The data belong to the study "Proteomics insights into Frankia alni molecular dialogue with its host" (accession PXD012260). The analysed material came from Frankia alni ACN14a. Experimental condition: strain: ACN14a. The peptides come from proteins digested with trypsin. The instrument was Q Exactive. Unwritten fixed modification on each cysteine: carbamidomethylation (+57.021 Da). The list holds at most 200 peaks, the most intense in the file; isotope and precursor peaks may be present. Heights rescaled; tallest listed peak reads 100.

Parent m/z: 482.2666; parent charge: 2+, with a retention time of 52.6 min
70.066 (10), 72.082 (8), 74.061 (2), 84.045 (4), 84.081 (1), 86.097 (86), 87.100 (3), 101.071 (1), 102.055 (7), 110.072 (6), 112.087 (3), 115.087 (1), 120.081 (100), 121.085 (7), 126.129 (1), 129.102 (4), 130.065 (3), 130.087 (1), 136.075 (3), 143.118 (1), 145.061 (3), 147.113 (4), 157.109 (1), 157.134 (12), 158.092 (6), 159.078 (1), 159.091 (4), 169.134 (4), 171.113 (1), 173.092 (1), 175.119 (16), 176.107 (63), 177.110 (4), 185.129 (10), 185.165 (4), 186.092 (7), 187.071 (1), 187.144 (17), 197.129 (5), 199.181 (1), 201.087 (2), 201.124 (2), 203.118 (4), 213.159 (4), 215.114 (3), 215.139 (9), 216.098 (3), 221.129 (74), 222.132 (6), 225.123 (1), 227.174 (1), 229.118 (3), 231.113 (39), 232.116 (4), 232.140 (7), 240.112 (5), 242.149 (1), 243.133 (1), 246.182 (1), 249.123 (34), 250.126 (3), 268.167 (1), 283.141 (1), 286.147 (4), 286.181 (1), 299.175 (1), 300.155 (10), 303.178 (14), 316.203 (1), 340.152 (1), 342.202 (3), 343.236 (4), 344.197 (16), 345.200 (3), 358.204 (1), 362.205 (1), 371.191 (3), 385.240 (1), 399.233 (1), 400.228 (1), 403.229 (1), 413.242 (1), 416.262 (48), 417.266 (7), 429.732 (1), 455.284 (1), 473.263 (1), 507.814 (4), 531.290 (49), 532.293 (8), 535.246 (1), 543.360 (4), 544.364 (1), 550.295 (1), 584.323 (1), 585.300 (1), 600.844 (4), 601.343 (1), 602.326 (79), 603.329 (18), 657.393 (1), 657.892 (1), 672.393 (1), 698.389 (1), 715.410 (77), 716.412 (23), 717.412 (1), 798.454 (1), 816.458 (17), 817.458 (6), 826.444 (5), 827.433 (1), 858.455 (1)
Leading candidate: FTLADLAGR
Estimated probability: 0.99
Precursor error: +0.1 ppm; Explained intensity: 79%; Bond coverage: 8 of 8; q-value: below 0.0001; From protein: HTH tetR-type domain-containing protein (FRAAL2793, Q0RM15); Position in protein: 42-50; Protein's organism: Frankia alni; Observed mass: 962.519 Da; Order taken from the database: none
Marked peaks:
immonium T: 74.061
immonium L/I: 86.097
immonium L/I isotope: 87.100
immonium R-NH3: 112.087
immonium F: 120.081
immonium F isotope: 121.085
y1-H2O: 157.109
internal LA-CO: 157.134
y1-NH3: 158.092
internal AD-CO: 159.078
y1: 175.119
internal LA: 185.129
internal AD: 187.071
internal TL-CO: 187.144
internal TL-H2O: 197.129
internal DL-CO: 201.124
y2-NH3: 215.114
internal TL: 215.139
a2: 221.129
a2 isotope: 222.132
internal DL: 229.118
b2-H2O: 231.113
b2-H2O isotope: 232.116
y2: 232.140
internal LAG: 242.149
b2: 249.123
b2 isotope: 250.126
internal LAD: 300.155
y3: 303.178
b3-H2O: 344.197
b3-H2O isotope: 345.200
b3: 362.205
internal ADLA: 371.191
y4-NH3: 399.233
internal LADL: 413.242
y4: 416.262
y4 isotope: 417.266
parent-H2O^2+: 473.263
y5: 531.290
y5 isotope: 532.293
y6-NH3: 585.300
y6: 602.326
y6 isotope: 603.329
y7-NH3: 698.389
y7: 715.410
y7 isotope: 716.412
y7 2nd isotope: 717.412
y8-H2O: 798.454
y8: 816.458
y8 isotope: 817.458